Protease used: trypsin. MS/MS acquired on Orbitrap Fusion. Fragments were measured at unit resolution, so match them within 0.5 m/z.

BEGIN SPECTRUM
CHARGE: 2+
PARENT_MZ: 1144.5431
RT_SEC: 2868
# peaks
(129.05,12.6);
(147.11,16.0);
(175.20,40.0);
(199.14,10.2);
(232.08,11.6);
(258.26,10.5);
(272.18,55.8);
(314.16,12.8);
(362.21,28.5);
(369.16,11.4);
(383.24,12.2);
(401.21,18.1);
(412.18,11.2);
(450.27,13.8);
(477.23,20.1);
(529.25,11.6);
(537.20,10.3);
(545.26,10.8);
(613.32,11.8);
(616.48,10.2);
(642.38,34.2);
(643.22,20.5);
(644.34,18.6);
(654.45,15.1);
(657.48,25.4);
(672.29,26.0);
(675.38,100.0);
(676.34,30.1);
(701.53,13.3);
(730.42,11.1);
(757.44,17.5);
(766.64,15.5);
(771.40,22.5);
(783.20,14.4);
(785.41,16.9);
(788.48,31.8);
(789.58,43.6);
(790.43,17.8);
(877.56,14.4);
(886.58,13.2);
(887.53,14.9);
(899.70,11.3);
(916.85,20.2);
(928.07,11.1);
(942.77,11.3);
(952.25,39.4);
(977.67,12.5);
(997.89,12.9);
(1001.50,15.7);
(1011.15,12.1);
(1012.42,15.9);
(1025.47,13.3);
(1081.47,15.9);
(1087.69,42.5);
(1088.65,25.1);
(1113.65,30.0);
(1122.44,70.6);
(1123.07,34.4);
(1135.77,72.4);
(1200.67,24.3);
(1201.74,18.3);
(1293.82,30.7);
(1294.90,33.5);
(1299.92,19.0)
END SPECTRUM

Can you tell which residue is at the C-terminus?
It is lysine (K).

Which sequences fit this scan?
GDFSGAHLTGDQSQVLPTDSQK
Certainty: 0.99
Could also be: none found

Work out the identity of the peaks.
[(129.05, "y_1-H2O"), (147.11, "y_1"), (362.21, "y_3"), (477.23, "y_4"), (672.29, "b_7"), (675.38, "y_6"), (676.34, "y_6 isotope"), (757.44, "a_8"), (771.40, "y_7-NH3"), (785.41, "b_8"), (788.48, "y_7"), (877.56, "y_16++"), (887.53, "y_8"), (1135.77, "p-H2O++")]

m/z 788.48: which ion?
The signal at m/z 788.48 corresponds to y_7, namely the last 7 residues (LPTDSQK), charge 1+.